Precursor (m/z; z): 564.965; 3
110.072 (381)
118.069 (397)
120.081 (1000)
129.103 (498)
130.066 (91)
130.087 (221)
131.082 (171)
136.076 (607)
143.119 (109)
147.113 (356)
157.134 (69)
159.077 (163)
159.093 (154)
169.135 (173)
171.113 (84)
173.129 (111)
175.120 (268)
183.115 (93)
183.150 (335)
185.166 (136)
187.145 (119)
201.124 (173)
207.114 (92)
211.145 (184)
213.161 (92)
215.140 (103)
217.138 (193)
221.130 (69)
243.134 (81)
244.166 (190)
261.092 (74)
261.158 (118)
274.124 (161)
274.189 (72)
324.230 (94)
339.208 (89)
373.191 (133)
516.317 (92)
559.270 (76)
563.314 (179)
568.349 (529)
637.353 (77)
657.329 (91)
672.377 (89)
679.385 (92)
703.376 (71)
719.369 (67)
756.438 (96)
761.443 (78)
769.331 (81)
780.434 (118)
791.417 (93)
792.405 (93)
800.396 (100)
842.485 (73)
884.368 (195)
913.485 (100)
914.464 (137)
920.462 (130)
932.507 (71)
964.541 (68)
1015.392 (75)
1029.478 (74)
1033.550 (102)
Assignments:
mz,ion
175.120,y1
274.189,y2
516.317,y4
679.385,y5
780.434,y6
964.541,y8
800.396,b7
913.485,b8
136.076,Y immonium
Sequence: KEDQEVALTYLEVR
Confidence: good
Not ruled out: none close
Chemical formula: C74H121N19O26; Calculated monoisotopic mass: 1691.8730 Da; Intensity explained: 14%; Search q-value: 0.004

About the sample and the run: Proteins were digested with trypsin. Fragmentation mode: HCD.